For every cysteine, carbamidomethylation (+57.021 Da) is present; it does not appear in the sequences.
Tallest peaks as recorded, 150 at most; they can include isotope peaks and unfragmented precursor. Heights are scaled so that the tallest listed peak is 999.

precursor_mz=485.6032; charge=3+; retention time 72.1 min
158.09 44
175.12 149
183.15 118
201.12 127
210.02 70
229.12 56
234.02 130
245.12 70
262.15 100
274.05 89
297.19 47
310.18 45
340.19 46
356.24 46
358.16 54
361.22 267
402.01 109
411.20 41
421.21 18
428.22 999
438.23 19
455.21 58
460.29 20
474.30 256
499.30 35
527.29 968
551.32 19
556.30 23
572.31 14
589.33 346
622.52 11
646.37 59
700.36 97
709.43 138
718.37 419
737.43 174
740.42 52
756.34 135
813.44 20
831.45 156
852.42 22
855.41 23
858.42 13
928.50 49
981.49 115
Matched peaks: 158.09 y1-NH3, 175.12 y1, 201.12 internal-DI-CO, 229.12 internal-DI, 245.12 y2-NH3, 262.15 y2, 340.19 internal-PLE, 358.16 internal-LED, 361.22 y3, 411.20 b4-NH3, 428.22 b4, 455.21 internal-PLED, 474.30 y4, 499.30 a5, 527.29 b5, 572.31 y5-NH3, 589.33 y5, 700.36 y6-H2O, 709.43 a7, 718.37 y6, 737.43 b7, 813.44 y7-H2O, 831.45 y7, 928.50 y8, 981.49 b9
Best candidate: RVGDVPLEDIVSR
Reliability: 99%
Modified residues: none
Calculated mass: 1453.7889 Da
Intensity explained: 82%
Cleavages seen: 9 of 12
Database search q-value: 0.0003

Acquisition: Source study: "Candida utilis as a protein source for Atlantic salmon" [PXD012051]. Sample species: Salmo salar. The sample: material: blood plasma. Protein digestion was performed with trypsin. The peptides were measured on Q Exactive.